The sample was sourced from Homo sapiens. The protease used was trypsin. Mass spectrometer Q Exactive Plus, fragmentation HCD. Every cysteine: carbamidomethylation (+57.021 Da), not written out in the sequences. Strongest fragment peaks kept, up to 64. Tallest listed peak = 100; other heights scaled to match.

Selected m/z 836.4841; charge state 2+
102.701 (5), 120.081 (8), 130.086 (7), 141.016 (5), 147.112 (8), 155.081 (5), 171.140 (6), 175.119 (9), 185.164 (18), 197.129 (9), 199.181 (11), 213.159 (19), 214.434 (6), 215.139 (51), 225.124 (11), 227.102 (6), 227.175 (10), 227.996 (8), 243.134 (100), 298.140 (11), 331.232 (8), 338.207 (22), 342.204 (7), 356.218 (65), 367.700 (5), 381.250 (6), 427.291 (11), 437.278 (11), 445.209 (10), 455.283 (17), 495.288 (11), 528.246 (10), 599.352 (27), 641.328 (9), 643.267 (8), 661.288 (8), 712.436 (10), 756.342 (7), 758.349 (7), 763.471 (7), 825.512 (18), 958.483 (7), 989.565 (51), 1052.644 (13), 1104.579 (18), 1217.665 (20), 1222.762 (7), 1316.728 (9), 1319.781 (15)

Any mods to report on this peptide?
No.

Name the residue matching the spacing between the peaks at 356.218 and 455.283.
The observed gap, 99.065, agrees with the residue mass of valine (V), 99.068.

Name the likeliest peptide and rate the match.
ELLVLDPEAFTILAK (confidence 99%)

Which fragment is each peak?
147.11 -> y1, 331.23 -> y3, 763.47 -> y7, 989.57 -> y9, 495.29 -> y9 2+, 1104.58 -> y10, 1217.67 -> y11, 1316.73 -> y12, 243.13 -> b2, 356.22 -> b3, 455.28 -> b4, 130.09 -> y1-NH3, 427.29 -> y4-NH3, 225.12 -> b2-H2O, 338.21 -> b3-H2O, 437.28 -> b4-H2O, 215.14 -> a2, 185.16 -> int(LV-CO), 199.18 -> int(LL-CO), 213.16 -> int(LV), 227.10 -> int(PE), 227.18 -> int(LL), 298.14 -> int(PEA), 445.21 -> int(PEAF), 120.08 -> Imm-F

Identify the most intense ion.
At m/z 243.134 the ion is b2, which denotes the first 2 residues (EL), charge 1+.

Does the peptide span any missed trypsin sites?
It has none.

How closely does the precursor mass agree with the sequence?
The expected m/z is 836.4820, making the error +2.5 ppm.

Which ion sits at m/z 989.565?
The peak at m/z 989.565 is assigned to y9, which represents the last 9 residues (PEAFTILAK), charge 1+.